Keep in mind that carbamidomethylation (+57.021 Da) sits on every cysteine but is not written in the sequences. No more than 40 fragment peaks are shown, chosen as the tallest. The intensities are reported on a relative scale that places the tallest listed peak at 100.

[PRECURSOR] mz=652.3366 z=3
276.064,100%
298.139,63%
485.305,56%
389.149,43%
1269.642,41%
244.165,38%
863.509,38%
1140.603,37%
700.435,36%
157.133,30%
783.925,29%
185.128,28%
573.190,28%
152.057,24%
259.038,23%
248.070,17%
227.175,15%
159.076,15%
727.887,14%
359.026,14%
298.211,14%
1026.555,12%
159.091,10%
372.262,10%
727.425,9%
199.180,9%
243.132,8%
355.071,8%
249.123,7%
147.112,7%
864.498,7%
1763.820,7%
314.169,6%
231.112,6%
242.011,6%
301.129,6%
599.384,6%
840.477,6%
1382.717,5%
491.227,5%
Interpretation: DCLLALENYYTLNKPK
How sure: very high, 99%
Precursor error: +0.5 ppm | Bond coverage: 12 of 15 | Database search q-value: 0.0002 | Neutral mass: 1953.988 Da
Interpreted peaks: 147.112 [y(1)], 157.133 [LA-CO internal], 185.128 [LA internal], 199.180 [LL-CO internal], 227.175 [LL internal], 243.132 [LE internal], 244.165 [y(2)], 248.070 [a(2)], 276.064 [b(2)], 298.211 [LLA internal], 314.169 [ALE internal], 372.262 [y(3)], 389.149 [b(3)], 599.384 [y(5)], 700.435 [y(6)], 783.925 [y(13)++], 840.477 [y(14)++], 863.509 [y(7)], 1026.555 [y(8)], 1140.603 [y(9)], 1269.642 [y(10)], 1382.717 [y(11)]

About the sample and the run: Sample from Caenorhabditis elegans. Experimental condition: material: whole worm lysate, RNA bait pulldown; time: gravid adult; medium: NGM plates with E. coli HB101. The sample was digested using trypsin. Acquired on Q Exactive. Fragment m/z values are singly charged equivalents where a charge could be assigned, and as recorded otherwise.